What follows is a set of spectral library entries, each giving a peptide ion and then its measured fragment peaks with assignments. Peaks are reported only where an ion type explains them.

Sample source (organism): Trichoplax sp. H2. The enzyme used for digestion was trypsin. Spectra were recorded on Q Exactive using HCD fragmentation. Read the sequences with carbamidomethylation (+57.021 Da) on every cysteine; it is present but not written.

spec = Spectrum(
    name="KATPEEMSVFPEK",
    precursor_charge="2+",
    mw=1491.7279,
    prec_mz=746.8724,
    masses=[120.081,129.102,130.086,147.112,200.140,301.187,373.208,520.274,596.783,737.856,837.418,973.451,1120.526,1192.547],
    heights=[100,41,6,25,6,17,23,6,6,6,6,7,16,25],
    label=["F immonium","y1-H2O","y1-NH3","y1","b2","b3","y3","y4","y10++","prec-H2O++","y7","b9","b10","y10"]
)
P(correct): 99%

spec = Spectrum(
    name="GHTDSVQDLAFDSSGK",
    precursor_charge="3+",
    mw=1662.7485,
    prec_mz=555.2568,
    masses=[120.080,129.102,130.086,147.112,204.136,461.712,470.225,480.182,493.222,579.254,597.264,640.295,711.332,840.346,939.437],
    heights=[36,100,20,19,7,53,19,12,14,8,12,39,32,13,19],
    label=["F immonium","y1-H2O","y1-NH3","y1","y2","y9-NH3++","y9++","b5-H2O","y5","b6-H2O","b6","y6","y7","b8","y9"]
)
P(correct): 99%

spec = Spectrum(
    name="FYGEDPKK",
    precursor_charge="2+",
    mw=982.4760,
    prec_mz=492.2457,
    masses=[70.066,84.081,120.081,129.102,130.086,136.076,147.113,221.093,226.155,275.208,283.144,311.139,341.183,354.248,368.159,372.260,418.706,487.288,673.352,836.408],
    heights=[8,11,100,20,5,60,10,1,28,2,67,7,1,3,1,33,1,4,34,6],
    label=["P immonium","K-NH3 immonium","F immonium","y1-H2O","y1-NH3","Y immonium","y1","internal YG","internal PK","y2","a2","b2","internal DPK","y3-H2O","b3","y3","y7++","y4","y6","y7"]
)
P(correct): 99%

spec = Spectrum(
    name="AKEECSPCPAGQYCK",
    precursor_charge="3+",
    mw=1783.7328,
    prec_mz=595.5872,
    masses=[129.102,133.043,200.138,307.142,412.191,470.205,655.284,705.288,726.322,823.372],
    heights=[54,33,7,11,34,34,13,41,13,100],
    label=["y1-H2O","C(cam) immonium","b2","y2","y7++","y3","y5","b6","y6","y7"]
)
P(correct): 99%